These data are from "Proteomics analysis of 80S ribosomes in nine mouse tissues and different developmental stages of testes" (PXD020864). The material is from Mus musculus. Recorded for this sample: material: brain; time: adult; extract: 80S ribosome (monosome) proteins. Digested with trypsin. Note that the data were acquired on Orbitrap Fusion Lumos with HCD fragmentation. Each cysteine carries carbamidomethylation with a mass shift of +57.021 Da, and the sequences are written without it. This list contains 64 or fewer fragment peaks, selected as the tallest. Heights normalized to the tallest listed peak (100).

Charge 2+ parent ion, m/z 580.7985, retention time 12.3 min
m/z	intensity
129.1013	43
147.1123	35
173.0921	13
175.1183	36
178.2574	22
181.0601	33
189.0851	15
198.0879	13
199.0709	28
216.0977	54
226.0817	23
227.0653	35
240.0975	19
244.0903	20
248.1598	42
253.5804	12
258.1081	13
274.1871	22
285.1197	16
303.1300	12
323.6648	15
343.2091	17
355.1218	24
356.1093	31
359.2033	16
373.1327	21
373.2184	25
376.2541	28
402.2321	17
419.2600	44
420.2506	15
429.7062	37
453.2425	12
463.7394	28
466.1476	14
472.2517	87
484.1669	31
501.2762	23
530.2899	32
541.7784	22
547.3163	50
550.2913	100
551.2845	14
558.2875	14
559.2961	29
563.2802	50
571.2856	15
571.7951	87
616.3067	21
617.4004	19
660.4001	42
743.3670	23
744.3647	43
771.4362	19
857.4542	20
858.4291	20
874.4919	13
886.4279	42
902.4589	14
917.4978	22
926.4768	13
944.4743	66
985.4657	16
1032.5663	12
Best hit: QDEQLQK(carb)TK
Posterior probability: 0.90
Modified residues: carbamylation on K7
Elemental formula: C47H81N15O19
Calculated mass: 1159.5833 Da
Intensity explained: 37%
Bonds covered: 7 of 8
Neutral mass: 1159.582 Da
Fragment matches:
ion	m/z
y1-H2O	129.1013
y1	147.1123
a2	216.0977
b2-H2O	226.0817
b2-NH3	227.0653
b2	244.0903
y2	248.1598
b3-H2O	355.1218
b3-NH3	356.1093
b3	373.1327
y3-NH3	402.2321
y3	419.2600
b4-NH3	484.1669
y4-NH3	530.2899
y4	547.3163
prec-H2O++	571.7951
y5	660.4001
y6-NH3	771.4362
y7	917.4978